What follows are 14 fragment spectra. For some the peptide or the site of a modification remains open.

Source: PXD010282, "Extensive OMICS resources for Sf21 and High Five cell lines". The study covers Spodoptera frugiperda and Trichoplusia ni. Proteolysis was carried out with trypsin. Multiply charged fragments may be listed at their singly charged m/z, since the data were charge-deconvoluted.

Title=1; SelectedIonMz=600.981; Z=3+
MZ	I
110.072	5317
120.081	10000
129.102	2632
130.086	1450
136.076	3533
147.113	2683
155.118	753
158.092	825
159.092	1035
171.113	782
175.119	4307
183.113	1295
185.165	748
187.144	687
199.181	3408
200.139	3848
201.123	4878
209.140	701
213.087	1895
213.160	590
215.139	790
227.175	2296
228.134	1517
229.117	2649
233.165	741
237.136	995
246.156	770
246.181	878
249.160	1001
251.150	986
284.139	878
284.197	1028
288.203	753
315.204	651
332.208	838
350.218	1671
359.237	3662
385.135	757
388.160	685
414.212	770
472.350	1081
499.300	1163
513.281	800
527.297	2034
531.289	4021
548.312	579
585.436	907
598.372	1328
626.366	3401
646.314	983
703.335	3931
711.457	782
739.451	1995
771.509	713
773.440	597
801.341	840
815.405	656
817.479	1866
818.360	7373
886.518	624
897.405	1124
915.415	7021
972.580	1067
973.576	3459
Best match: LYLHVLFPN[+0.9840]GDGDIAR
Confidence: 90%
Marked peaks: y1 = 175.119, y2 = 246.156, y3 = 359.237, y5 = 531.289, y6 = 646.314, y7 = 703.335, y8 = 818.360, y9 = 915.415, b4 = 527.297, b5 = 626.366, b6 = 739.451, b7 = 886.518, y1-NH3 = 158.092, y5-H2O = 513.281, y8-NH3 = 801.341, y9-H2O = 897.405, a2 = 249.160, a4 = 499.300, a5 = 598.372, a6 = 711.457, int VL-CO = 185.165, int DI-CO = 201.123, int HV-CO = 209.140, int PN[+0.9840] = 213.087, int VL = 213.160, int DI = 229.117, int HV = 237.136, int LH = 251.150, int LHV = 350.218, int PN[+0.9840]GD = 385.135, int YLH = 414.212, Imm-H = 110.072, Imm-F = 120.081, Imm-Y = 136.076

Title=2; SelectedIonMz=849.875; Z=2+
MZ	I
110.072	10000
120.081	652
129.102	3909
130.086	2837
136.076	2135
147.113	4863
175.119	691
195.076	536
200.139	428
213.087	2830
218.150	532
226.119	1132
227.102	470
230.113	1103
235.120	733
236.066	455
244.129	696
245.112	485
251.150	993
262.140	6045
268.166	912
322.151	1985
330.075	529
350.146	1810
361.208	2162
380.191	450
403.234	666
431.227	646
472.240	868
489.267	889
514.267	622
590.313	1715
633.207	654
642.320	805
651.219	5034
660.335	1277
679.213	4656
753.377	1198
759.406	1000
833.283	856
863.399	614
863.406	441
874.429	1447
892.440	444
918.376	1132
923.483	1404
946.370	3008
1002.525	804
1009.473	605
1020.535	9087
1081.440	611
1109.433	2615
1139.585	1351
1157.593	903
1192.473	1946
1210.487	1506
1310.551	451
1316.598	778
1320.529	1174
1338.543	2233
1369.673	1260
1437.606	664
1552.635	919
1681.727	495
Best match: C[+39.9949]GEPDHPGLYTQVDK
Confidence: 70%
Marked peaks: y1 = 147.113, y2 = 262.140, y3 = 361.208, y4 = 489.267, y5 = 590.313, y6 = 753.377, y8 = 923.483, y9 = 1020.535, y10 = 1157.593, y12 = 1369.673, b3 = 330.075, b6 = 679.213, b8 = 833.283, b9 = 946.370, b10 = 1109.433, b11 = 1210.487, b12 = 1338.543, b13 = 1437.606, b14 = 1552.635, y1-H2O = 129.102, y1-NH3 = 130.086, y2-H2O = 244.129, y2-NH3 = 245.112, y4-NH3 = 472.240, y9-H2O = 1002.525, y10-H2O = 1139.585, b11-H2O = 1192.473, b12-H2O = 1320.529, a6 = 651.219, a9 = 918.376, a10 = 1081.440, a12 = 1310.551, int PD = 213.087, int EP = 227.102, int TQ = 230.113, int HP = 235.120, int PGL = 268.166, int PDH = 350.146, int PGLY = 431.227, int PGLYTQ = 660.335, Imm-H = 110.072, Imm-Y = 136.076

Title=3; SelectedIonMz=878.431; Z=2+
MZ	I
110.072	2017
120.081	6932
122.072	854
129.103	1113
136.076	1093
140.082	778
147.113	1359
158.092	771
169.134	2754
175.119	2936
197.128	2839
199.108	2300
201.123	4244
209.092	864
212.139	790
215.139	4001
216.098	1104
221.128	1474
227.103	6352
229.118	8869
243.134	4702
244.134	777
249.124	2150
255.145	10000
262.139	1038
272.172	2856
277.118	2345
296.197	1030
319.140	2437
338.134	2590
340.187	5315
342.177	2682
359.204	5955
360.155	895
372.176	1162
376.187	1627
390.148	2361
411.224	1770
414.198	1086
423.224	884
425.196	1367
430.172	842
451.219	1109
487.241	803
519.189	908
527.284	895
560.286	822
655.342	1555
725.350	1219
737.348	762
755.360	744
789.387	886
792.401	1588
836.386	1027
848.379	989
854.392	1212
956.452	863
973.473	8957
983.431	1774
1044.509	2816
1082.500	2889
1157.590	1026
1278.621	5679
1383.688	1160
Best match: VEFTPVVEENSVYDK with an M+1 precursor
Confidence: 99%
Marked peaks: y1 = 147.113, y2 = 262.139, y6 = 725.350, y7 = 854.392, y8 = 983.431, y9 = 1082.500, y11 = 1278.621, b2 = 229.118, b3 = 376.187, y1-H2O = 129.103, y7-H2O = 836.386, y13-NH3++ = 755.360, b6-H2O = 655.342, a2 = 201.123, int PVV = 296.197, Imm-F = 120.081, Imm-Y = 136.076

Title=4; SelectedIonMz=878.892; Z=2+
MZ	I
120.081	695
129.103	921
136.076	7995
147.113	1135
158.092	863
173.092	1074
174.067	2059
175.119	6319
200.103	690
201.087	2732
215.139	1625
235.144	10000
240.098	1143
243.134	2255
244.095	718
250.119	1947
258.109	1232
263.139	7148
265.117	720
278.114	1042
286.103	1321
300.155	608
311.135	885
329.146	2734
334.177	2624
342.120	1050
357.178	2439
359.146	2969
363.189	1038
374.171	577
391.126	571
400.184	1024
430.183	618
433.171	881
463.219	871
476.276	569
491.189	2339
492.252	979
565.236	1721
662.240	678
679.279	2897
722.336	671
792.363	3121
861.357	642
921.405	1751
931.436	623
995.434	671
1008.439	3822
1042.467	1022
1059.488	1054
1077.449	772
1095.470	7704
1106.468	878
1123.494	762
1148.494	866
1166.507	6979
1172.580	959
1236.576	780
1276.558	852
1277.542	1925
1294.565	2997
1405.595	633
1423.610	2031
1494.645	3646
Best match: YVAEQASSELNGW[+31.9898]DR
Confidence: 85%
Marked peaks: y1 = 175.119, y4 = 565.236, y5 = 679.279, y6 = 792.363, y7 = 921.405, y8 = 1008.439, y9 = 1095.470, y10 = 1166.507, y11 = 1294.565, y12 = 1423.610, y13 = 1494.645, b2 = 263.139, b3 = 334.177, b4 = 463.219, y1-NH3 = 158.092, y3-NH3 = 491.189, y10-H2O = 1148.494, y11-H2O = 1276.558, y11-NH3 = 1277.542, y12-H2O = 1405.595, a2 = 235.144, int AE-CO = 173.092, int QA = 200.103, int AE = 201.087, int EL-CO = 215.139, int EQ-H2O = 240.098, int EL = 243.134, int EQ = 258.109, int VAE = 300.155, int AEQ-H2O = 311.135, int AEQ = 329.146, int ELN = 357.178, int GW[+31.9898]D = 391.126, int AEQA = 400.184, Imm-Y = 136.076

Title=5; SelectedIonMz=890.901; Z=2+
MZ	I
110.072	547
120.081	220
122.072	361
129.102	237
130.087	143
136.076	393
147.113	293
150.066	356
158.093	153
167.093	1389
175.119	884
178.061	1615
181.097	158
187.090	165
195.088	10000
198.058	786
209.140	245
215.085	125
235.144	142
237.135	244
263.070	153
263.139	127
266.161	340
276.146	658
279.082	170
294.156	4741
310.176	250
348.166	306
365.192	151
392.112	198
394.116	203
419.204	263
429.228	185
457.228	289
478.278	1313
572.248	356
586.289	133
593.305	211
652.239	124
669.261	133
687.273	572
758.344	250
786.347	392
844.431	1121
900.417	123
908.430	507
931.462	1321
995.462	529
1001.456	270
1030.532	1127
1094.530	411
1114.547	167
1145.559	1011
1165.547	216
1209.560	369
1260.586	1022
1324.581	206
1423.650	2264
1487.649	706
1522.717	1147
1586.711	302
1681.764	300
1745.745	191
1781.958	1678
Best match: GHVYDDVSPAM[+15.9949]DLW[+3.9949]R
Confidence: 85%
Marked peaks: y1 = 175.119, y2 = 365.192, y3 = 478.278, y4 = 593.305, y7 = 908.430, y8 = 995.462, y9 = 1094.530, y10 = 1209.560, y11 = 1324.581, y12 = 1487.649, y13 = 1586.711, b2 = 195.088, b3 = 294.156, b5 = 572.248, b6 = 687.273, b7 = 786.347, y1-NH3 = 158.093, y2-NH3 = 348.166, y7-CH4SO = 844.431, y8-CH4SO = 931.462, y9-CH4SO = 1030.532, y10-CH4SO = 1145.559, y11-CH4SO = 1260.586, y12-CH4SO = 1423.650, y13-CH4SO = 1522.717, b3-H2O = 276.146, b6-H2O = 669.261, a2 = 167.093, a3 = 266.161, a7 = 758.344, int HV-CO = 209.140, int VY-CO = 235.144, int HV = 237.135, int M[+15.9949]D = 263.070, int VY = 263.139, Imm-H = 110.072, Imm-Y = 136.076

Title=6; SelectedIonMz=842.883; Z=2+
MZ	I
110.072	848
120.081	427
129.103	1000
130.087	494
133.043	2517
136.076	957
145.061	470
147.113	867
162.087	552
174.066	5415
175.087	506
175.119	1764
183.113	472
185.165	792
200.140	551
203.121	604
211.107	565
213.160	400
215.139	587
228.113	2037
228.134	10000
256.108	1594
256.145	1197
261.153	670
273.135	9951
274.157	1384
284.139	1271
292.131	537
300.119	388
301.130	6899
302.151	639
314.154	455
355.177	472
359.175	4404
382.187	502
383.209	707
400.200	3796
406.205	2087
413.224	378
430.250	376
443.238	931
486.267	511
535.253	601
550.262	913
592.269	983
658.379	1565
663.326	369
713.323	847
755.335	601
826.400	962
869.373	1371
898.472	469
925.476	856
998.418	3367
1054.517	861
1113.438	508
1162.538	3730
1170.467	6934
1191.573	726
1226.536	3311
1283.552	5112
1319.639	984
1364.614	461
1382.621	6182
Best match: LNMVPTSDEFGM[+15.9949]AQK with an M+1 precursor
Confidence: 30%
Marked peaks: y1 = 147.113, y5 = 550.262, y11 = 1226.536, b2 = 228.134, b3 = 359.175, y1-H2O = 129.103, y1-NH3 = 130.087, y5-CH4SO = 486.267, y11-CH4SO = 1162.538, b2-NH3 = 211.107, a2 = 200.140, Imm-F = 120.081

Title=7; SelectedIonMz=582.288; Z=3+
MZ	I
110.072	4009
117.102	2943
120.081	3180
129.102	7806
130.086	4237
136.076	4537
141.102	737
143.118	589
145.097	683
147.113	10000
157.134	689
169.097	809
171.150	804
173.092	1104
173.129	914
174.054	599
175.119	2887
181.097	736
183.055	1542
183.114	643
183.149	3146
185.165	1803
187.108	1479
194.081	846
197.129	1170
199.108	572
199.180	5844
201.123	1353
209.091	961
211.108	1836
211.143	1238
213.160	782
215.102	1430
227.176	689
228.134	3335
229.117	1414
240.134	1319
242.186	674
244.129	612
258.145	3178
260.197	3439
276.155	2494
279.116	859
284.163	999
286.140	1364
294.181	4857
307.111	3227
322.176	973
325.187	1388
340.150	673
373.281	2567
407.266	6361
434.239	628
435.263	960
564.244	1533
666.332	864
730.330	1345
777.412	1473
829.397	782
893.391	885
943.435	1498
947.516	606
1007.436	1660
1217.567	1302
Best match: VQLDAPINYAM[+15.9949]NNHK with an M+1 precursor
Confidence: 90%
Marked peaks: y1 = 147.113, y6 = 730.330, y7 = 893.391, y8 = 1007.436, y10 = 1217.567, b2 = 228.134, y1-H2O = 129.102, y1-NH3 = 130.086, y6-CH4SO = 666.332, y7-CH4SO = 829.397, y8-CH4SO = 943.435, b2-NH3 = 211.108, int PIN = 325.187, Imm-H = 110.072, Imm-Y = 136.076

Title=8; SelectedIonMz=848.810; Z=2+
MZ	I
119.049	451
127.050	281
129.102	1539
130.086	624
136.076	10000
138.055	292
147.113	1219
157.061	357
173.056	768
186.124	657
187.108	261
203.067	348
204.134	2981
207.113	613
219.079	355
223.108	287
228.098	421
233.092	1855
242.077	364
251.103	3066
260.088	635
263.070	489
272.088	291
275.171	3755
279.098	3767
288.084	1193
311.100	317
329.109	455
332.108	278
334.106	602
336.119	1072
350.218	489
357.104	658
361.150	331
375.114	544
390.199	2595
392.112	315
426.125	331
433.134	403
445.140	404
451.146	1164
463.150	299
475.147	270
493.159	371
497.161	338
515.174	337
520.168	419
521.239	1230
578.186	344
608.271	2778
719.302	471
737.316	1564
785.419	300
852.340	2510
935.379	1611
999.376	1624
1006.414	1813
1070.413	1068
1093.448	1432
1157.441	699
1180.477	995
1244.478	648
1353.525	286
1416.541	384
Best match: YDGDSSAM[+15.9949]DESMDAGK with an M+2 precursor
Confidence: 90%
Marked peaks: y1 = 147.113, y2 = 204.134, y3 = 275.171, y4 = 390.199, y5 = 521.239, y6 = 608.271, y7 = 737.316, y8 = 852.340, y9 = 999.376, y10 = 1070.413, y11 = 1157.441, y12 = 1244.478, b2 = 279.098, b3 = 336.119, b4 = 451.146, y1-H2O = 129.102, y1-NH3 = 130.086, y2-H2O = 186.124, y2-NH3 = 187.108, y7-H2O = 719.302, y9-CH4SO = 935.379, y10-CH4SO = 1006.414, y11-CH4SO = 1093.448, y12-CH4SO = 1180.477, b4-H2O = 433.134, b5-H2O = 520.168, a2 = 251.103, int DG = 173.056, int DS = 203.067, int AM[+15.9949] = 219.079, int GDS-H2O = 242.077, int GDS = 260.088, int M[+15.9949]D = 263.070, int DGD = 288.084, int DES = 332.108, int AM[+15.9949]D = 334.106, int DGDS = 375.114, int M[+15.9949]DE = 392.112, int AM[+15.9949]DE = 463.150, Imm-Y = 136.076

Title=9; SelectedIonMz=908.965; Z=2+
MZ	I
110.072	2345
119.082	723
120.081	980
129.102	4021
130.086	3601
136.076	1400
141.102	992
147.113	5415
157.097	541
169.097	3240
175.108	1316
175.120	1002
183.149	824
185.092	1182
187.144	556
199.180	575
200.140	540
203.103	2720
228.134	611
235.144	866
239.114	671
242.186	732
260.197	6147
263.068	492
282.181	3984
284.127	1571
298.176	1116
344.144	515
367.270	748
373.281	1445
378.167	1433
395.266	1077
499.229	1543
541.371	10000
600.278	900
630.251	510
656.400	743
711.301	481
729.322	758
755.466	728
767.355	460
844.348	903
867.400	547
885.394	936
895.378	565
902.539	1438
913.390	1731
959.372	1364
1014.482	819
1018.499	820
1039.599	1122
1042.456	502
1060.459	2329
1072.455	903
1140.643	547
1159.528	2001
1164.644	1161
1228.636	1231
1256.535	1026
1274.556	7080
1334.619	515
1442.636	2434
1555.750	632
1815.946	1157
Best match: TTIDDETHFVDPAILK with an M+2 precursor
Confidence: 99%
Marked peaks: y1 = 147.113, y2 = 260.197, y3 = 373.281, y5 = 541.371, y6 = 656.400, y7 = 755.466, y8 = 902.539, y9 = 1039.599, y10 = 1140.643, b2 = 203.103, b8 = 913.390, b9 = 1060.459, b10 = 1159.528, b11 = 1274.556, b13 = 1442.636, y1-H2O = 129.102, y1-NH3 = 130.086, y2-H2O = 242.186, b2-H2O = 185.092, b3-H2O = 298.176, b8-H2O = 895.378, b9-H2O = 1042.456, b11-H2O = 1256.535, a2 = 175.108, a8 = 885.394, int PA-CO = 141.102, int PA = 169.097, int TH = 239.114, int PAI = 282.181, int IDD = 344.144, int PAIL = 395.266, int HFVD = 499.229, Imm-H = 110.072, Imm-F = 120.081

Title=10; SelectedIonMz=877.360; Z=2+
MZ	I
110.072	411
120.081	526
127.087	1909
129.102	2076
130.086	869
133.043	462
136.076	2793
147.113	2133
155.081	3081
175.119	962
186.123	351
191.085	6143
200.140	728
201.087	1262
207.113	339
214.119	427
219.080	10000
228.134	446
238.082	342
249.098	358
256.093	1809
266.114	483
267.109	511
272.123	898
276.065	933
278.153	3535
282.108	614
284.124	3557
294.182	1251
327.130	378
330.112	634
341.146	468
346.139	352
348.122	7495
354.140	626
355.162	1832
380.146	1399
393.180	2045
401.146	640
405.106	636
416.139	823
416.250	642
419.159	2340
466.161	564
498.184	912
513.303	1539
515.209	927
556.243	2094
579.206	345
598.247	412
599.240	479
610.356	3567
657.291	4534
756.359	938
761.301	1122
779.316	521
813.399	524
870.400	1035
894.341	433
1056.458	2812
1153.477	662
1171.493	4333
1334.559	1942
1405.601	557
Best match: M[+15.9949]AEAYN[+0.9840]GENVTYDMK with an M+1 precursor
Confidence: 90%
Marked peaks: y1 = 147.113, y2 = 278.153, y3 = 393.180, y4 = 556.243, y5 = 657.291, y6 = 756.359, y7 = 870.400, y9 = 1056.458, y10 = 1171.493, y11 = 1334.559, y12 = 1405.601, b2 = 219.080, b3 = 348.122, b4 = 419.159, y1-H2O = 129.102, y1-NH3 = 130.086, y10-H2O = 1153.477, b2-CH4SO = 155.081, b3-CH4SO = 284.124, b3-H2O = 330.112, b4-CH4SO = 355.162, b4-H2O = 401.146, a2 = 191.085, int NV-CO = 186.123, int AE = 201.087, int NV = 214.119, int AEA = 272.123, int TYD = 380.146, int N[+0.9840]GEN = 416.139, Imm-Y = 136.076

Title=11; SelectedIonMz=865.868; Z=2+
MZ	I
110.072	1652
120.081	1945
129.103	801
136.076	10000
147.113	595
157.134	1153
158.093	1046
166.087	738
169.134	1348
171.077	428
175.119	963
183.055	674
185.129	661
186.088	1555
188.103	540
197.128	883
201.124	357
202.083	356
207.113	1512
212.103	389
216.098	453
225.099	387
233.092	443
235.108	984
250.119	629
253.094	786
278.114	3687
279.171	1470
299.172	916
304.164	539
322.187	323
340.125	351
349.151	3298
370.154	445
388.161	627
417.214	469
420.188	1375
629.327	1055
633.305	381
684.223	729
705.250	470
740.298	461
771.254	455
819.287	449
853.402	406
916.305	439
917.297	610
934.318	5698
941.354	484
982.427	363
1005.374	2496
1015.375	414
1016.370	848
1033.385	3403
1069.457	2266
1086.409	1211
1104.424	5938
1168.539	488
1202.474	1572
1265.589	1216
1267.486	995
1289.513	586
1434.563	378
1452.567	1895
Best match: YSHDSDNDVAYNAIF
Confidence: 99%
Marked peaks: y1 = 166.087, y2 = 279.171, b3 = 388.161, b6 = 705.250, b7 = 819.287, b8 = 934.318, b9 = 1033.385, b10 = 1104.424, b11 = 1267.486, b13 = 1452.567, b2-H2O = 233.092, b3-H2O = 370.154, b8-H2O = 916.305, b8-NH3 = 917.297, b9-H2O = 1015.375, b10-H2O = 1086.409, b13-H2O = 1434.563, int AI-CO = 157.134, int NA-CO = 158.093, int AI = 185.129, int NA = 186.088, int AY-CO = 207.113, int SH = 225.099, int AY = 235.108, int YN-CO = 250.119, int HD = 253.094, int YN = 278.114, int NAI = 299.172, int SHD = 340.125, int AYN = 349.151, int AYNA = 420.188, Imm-H = 110.072, Imm-F = 120.081, Imm-Y = 136.076

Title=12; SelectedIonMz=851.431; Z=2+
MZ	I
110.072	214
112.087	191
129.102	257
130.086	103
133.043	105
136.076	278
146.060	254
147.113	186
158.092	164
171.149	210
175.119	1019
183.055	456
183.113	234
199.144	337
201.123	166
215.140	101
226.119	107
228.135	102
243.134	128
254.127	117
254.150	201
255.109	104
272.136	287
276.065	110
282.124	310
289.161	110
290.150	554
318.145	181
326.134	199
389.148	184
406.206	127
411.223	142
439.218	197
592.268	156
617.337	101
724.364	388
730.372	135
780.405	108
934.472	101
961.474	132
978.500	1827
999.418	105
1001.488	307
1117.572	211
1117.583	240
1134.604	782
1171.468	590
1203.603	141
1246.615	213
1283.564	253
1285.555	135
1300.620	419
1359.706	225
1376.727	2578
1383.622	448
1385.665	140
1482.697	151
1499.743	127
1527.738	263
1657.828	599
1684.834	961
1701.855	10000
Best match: N[-17.0265]LDIERPTYTNLNR
Confidence: 55%
Marked peaks: y1 = 175.119, y2 = 289.161, y5 = 617.337, y6 = 780.405, y8 = 978.500, y9 = 1134.604, y11 = 1376.727, b3 = 326.134, b4 = 439.218, b6 = 724.364, b11 = 1300.620, b13 = 1527.738, y1-NH3 = 158.092, y2-NH3 = 272.136, y8-NH3 = 961.474, y9-NH3 = 1117.572, y10-NH3 = 1246.615, y11-NH3 = 1359.706, a2 = 183.113, a4 = 411.223, a13 = 1499.743, parent = 1701.855, Imm-R-NH3 = 112.087, Imm-Y = 136.076

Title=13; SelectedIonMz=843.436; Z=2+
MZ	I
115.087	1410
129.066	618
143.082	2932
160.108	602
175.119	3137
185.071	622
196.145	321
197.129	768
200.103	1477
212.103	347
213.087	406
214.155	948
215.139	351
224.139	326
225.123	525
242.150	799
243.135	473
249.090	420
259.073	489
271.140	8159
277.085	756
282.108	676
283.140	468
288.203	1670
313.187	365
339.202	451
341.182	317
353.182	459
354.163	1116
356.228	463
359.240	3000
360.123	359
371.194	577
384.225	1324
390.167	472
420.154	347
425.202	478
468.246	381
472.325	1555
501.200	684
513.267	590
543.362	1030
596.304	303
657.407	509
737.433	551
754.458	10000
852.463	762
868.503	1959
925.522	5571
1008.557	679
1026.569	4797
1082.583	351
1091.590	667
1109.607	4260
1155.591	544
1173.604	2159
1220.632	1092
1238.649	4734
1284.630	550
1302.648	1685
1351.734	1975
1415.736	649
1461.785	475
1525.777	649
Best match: AAQLEM[+15.9949]TGNPNALALR
Confidence: 99%
Marked peaks: y1 = 175.119, y2 = 288.203, y3 = 359.240, y4 = 472.325, y5 = 543.362, y6 = 657.407, y7 = 754.458, y8 = 868.503, y9 = 925.522, y10 = 1026.569, y11 = 1173.604, y12 = 1302.648, y13 = 1415.736, b2 = 143.082, b3 = 271.140, b4 = 384.225, b5 = 513.267, y7-NH3 = 737.433, y10-H2O = 1008.557, y11-CH4SO = 1109.607, y11-H2O = 1155.591, y12-CH4SO = 1238.649, y12-H2O = 1284.630, y13-CH4SO = 1351.734, y14-H2O = 1525.777, b6-CH4SO = 596.304, a2 = 115.087, a4 = 356.228, int AQ = 200.103, int NP = 212.103, int QL-CO = 214.155, int LE-CO = 215.139, int LE-H2O = 225.123, int QL = 242.150, int LE = 243.135, int M[+15.9949]T = 249.090, int EM[+15.9949]-H2O = 259.073, int EM[+15.9949] = 277.085, int PNA = 283.140, int AQL = 313.187, int QLE-H2O = 353.182, int QLE = 371.194, int LEM[+15.9949] = 390.167, int M[+15.9949]TGN = 420.154

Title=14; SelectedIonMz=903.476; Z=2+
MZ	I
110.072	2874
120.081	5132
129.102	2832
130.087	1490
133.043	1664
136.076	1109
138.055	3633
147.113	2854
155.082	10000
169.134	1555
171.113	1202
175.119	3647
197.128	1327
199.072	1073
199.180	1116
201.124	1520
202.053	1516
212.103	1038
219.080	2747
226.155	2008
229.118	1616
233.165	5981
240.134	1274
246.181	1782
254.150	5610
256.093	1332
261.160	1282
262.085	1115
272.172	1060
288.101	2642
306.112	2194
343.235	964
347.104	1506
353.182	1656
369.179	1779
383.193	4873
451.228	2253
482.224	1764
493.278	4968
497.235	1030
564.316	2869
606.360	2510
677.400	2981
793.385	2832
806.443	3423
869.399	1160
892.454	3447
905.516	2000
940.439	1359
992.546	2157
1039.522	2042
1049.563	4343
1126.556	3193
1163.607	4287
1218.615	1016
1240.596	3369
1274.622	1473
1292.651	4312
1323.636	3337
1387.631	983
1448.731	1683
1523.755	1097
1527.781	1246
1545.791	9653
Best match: FIPGVENGSVEALGW[+3.9949]VK
Confidence: 90%
Marked peaks: y1 = 147.113, y2 = 246.181, y4 = 493.278, y5 = 606.360, y6 = 677.400, y7 = 806.443, y8 = 905.516, y9 = 992.546, y10 = 1049.563, y11 = 1163.607, y12 = 1292.651, y14 = 1448.731, y15 = 1545.791, b2 = 261.160, y1-H2O = 129.102, y1-NH3 = 130.087, y15-H2O = 1527.781, a2 = 233.165, int PGV = 254.150, int PGVE = 383.193, int PGVEN = 497.235, Imm-F = 120.081